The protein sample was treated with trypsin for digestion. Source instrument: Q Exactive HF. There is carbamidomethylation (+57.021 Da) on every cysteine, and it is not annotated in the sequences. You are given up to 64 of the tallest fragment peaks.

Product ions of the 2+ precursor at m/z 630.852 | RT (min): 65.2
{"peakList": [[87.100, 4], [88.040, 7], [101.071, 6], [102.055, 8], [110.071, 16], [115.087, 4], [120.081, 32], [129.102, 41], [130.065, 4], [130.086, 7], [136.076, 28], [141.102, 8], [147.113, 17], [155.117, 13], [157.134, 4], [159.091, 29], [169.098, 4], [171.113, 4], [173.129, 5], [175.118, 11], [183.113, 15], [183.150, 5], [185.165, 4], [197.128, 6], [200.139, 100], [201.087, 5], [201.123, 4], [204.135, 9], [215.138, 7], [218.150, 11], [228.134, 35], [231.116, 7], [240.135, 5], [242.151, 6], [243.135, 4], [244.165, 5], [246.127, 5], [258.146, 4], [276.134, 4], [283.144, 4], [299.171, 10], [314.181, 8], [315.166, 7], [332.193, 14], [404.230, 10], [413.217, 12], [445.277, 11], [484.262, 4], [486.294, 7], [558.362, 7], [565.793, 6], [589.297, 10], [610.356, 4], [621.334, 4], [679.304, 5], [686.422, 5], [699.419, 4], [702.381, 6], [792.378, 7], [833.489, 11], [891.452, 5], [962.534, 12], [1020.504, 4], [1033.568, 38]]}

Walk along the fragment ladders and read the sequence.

The 2+ precursor at m/z 630.852 corresponds to a neutral mass of 1259.689 Da.

y series, read from the C-terminus, starting from water plus a proton (19.018):
y1 147.113: +128.095 = K
y2 204.135: +57.022 = G
y3 332.193: +128.058 = Q
y4 445.277: +113.084 = L/I
y5 558.362: +113.085 = L/I
y6 686.422: +128.060 = Q
y7 833.489: +147.067 = F
y8 962.534: +129.045 = E
y9 1033.568: +71.034 = A
Subtracting the last y ion from MH+: 227.13 = possibly A + R, or L/I + N, or Q + V (order not shown)

b ladder, starting at 1.007 for a proton, read from the N-terminus:
b2 228.134: +227.127 = possibly A + R, or L/I + N, or Q + V (order not shown)
b3 299.171: +71.037 = A

The steps fix <gap 227.127>AEFQLLQGK, where a mass stands for residues that they leave open. L = Leu or Ile.

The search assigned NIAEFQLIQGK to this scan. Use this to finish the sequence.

227.127 Da is NI, whose residues add up to 227.127.
Calculated mass 1259.687 Da; observed 1259.689 Da.

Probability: 0.99
Peak labels: 200.14 a2; 129.10 y1-H2O; 1033.57 y9; 228.13 b2; 120.08 imm. F; 147.11 y1; 332.19 y3; 962.53 y8; 445.28 y4; 833.49 y7; 299.17 b3; 204.14 y2; 102.06 imm. E; 314.18 y3-H2O; 130.09 y1-NH3; 558.36 y5; 315.17 y3-NH3; 101.07 imm. Q; 242.15 internal QL; 201.09 internal AE; 686.42 y6; 276.13 internal FQ